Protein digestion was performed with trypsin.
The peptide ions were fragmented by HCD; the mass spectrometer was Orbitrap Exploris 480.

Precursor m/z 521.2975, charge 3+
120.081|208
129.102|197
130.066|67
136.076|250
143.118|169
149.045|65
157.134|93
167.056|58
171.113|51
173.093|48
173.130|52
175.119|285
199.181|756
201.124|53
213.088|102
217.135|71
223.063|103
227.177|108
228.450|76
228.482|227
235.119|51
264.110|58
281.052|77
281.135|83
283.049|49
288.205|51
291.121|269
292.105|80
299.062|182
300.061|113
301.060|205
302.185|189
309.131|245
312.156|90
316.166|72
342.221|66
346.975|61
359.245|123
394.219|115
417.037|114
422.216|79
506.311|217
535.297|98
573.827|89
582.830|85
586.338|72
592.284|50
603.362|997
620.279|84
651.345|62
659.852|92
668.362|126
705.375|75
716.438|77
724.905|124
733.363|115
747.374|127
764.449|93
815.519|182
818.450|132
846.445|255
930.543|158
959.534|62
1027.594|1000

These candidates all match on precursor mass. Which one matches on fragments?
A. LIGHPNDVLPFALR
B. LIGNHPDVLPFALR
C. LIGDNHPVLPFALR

LIGNHPDVLPFALR, listed as B. How many b and y ions match? 15 for A, 18 for B and 14 for C.

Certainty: near certain
Ions assigned: 120.081 imm(F); 143.118 int(IG-CO); 171.113 int(IG); 175.119 y1; 199.181 a2; 213.088 int(PD); 227.177 b2; 235.119 int(HP); 288.205 y2; 302.185 y5²⁺; 309.131 int(GNH); 312.156 int(PDV); 316.166 int(PFA); 359.245 y3; 422.216 int(IGNH); 506.311 y4; 535.297 b5; 573.827 y10-H2O²⁺; 582.830 y10²⁺; 586.338 y5-NH3; 603.362 y5; 659.852 y12-NH3²⁺; 668.362 y12²⁺; 716.438 y6; 724.905 y13²⁺; 747.374 b7; 815.519 y7; 818.450 a8; 846.445 b8; 930.543 y8; 959.534 b9; 1027.594 y9